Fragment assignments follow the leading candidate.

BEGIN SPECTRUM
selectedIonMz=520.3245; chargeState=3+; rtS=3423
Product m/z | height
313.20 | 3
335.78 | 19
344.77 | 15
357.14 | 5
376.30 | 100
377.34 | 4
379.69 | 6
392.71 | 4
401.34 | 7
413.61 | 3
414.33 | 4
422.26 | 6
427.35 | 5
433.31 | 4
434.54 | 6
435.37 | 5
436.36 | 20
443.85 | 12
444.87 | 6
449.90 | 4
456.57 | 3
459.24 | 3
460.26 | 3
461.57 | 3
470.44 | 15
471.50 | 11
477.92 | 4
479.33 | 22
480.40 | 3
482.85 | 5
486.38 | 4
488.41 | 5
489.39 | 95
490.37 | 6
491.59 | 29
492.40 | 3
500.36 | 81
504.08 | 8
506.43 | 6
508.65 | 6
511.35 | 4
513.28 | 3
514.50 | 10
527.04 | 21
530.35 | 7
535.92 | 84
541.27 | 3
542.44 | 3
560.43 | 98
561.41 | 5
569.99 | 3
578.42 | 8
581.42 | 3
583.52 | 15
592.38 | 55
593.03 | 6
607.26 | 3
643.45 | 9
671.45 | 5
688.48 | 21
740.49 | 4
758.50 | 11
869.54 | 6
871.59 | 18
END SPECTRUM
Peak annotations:
376.30: y1
377.34: y1 13C
401.34: y5^2
443.85: b5^2
489.39: y2
490.37: y2 13C
500.36: b6^2
527.04: b7-18^2
535.92: b7^2
542.44: y3-18
560.43: y3
561.41: y3 13C
583.52: b8-18^2
592.38: b8^2
740.49: b4-18
758.50: b4
Best candidate: (tmt)-HFMLQIALK(tmt)
Confidence in the match: tentative, 50%
Competing matches: (tmt)-HFMLIQALK(tmt) (tentative, 40%)
Observed mass: 1557.952 Da

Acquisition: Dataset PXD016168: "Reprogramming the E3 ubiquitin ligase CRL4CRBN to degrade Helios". This one is from Homo sapiens. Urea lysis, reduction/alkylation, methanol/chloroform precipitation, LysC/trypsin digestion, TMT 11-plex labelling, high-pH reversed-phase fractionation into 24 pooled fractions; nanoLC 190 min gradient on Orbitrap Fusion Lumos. Sample details: run type: fraction series; strain: Jurkat; material: cells; health: T-cell acute lymphoblastic leukemia cell line; time: 4 hours; tmt channels: vehicle (DMSO) x3, ALV1 1 µM, ALV2 1 µM; fraction: 14. The peptides come from proteins digested with trypsin. Fragmentation: CID; instrument: Orbitrap Fusion Lumos. Expect fragment mass errors of up to 0.5 m/z.